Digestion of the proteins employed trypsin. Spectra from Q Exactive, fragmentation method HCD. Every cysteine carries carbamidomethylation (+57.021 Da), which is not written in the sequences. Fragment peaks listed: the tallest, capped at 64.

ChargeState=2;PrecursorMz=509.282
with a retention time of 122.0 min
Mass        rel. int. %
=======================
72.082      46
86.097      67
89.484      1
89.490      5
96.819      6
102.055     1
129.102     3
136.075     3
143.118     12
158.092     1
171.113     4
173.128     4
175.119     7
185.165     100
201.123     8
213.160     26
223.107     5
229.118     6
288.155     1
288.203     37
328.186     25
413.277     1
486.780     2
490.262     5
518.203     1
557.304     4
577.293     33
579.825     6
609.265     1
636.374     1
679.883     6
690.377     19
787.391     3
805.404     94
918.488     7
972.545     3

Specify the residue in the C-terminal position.
R = arginine.

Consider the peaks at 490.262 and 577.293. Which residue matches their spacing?
They sit 87.031 apart, and that matches serine (S) (residue mass 87.032).

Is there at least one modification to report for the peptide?
The answer is no.

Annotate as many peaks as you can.
175.119,y1
288.203,y2
490.262,y4
577.293,y5
690.377,y6
805.404,y7
918.488,y8
213.160,b2
328.186,b3
158.092,y1-NH3
787.391,y7-H2O
185.165,a2
173.128,int. IS-CO
201.123,int. IS
229.118,int. ID
288.155,int. ISS
72.082,Imm-V
86.097,Imm-L/I

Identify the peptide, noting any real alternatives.
VIDISSDLR
Confidence in the match: 0.99
Other candidates: nothing close